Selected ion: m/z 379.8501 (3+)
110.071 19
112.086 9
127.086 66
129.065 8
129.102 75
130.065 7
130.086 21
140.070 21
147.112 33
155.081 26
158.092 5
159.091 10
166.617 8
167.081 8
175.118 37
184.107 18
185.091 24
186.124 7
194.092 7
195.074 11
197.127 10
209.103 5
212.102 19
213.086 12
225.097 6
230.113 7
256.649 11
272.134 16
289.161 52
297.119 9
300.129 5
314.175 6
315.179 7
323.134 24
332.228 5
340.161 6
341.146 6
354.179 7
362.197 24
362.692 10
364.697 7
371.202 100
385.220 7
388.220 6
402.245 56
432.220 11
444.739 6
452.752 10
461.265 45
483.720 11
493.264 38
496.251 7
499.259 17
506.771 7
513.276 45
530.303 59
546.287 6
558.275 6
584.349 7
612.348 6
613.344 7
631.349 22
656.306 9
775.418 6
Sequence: GPQAQSHGEAR (0.50); else other (0.50)
Matched peaks: 110.07 is imm(H), 112.09 is imm(R-NH3), 127.09 is a2, 155.08 is b2, 158.09 is y1-NH3, 175.12 is y1, 354.18 is b4, 432.22 is y4, 483.72 is y9-NH3++, 656.31 is y6

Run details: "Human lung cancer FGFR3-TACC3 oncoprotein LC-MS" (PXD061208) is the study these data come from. The sample material stems from Homo sapiens. Recorded for this sample: strain: A549; material: cell lysate immunoprecipitate; genotype: FGFR3 overexpression; extract: anti-FLAG immunoprecipitation. Peptides were produced with trypsin as the protease. MS/MS on Orbitrap Exploris 480, fragmentation by HCD.